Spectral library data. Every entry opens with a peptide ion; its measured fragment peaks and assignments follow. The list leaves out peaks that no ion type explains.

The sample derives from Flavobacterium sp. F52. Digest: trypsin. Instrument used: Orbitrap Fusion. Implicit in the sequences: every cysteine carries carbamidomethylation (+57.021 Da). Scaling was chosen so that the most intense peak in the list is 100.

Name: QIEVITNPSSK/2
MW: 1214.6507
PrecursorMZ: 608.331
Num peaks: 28
224.143 3 b2-H2O
242.151 8 b2
321.180 4 y3
342.203 2 int. IEV
353.184 8 b3-H2O
354.166 14 b3-NH3
371.192 9 b3
373.704 3 y7²⁺
418.229 32 y4
426.237 6 int. ITNP
428.252 3 int. VITN
452.256 8 b4-H2O
453.232 16 b4-NH3
470.255 5 b4
514.259 4 y5-H2O
532.269 26 y5
565.333 7 b5-H2O
566.320 3 b5-NH3
583.341 2 b5
599.326 100 precursor-H2O²⁺
615.305 2 y6-H2O
633.318 59 y6
666.374 2 b6-H2O
746.402 80 y7
780.421 15 b7-H2O
845.471 43 y8
956.504 4 y9-H2O
974.515 49 y9
Est. probability: 99%

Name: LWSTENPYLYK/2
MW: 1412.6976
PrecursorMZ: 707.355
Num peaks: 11
310.179 45 y2
470.240 15 b4-H2O
488.249 17 b4
650.808 9 y10²⁺
683.369 14 y5
698.344 43 precursor-H2O²⁺
780.403 9 y6-NH3
797.414 100 y6
908.434 12 y7-H2O
926.459 55 y7
1104.529 21 b9
Est. probability: 98%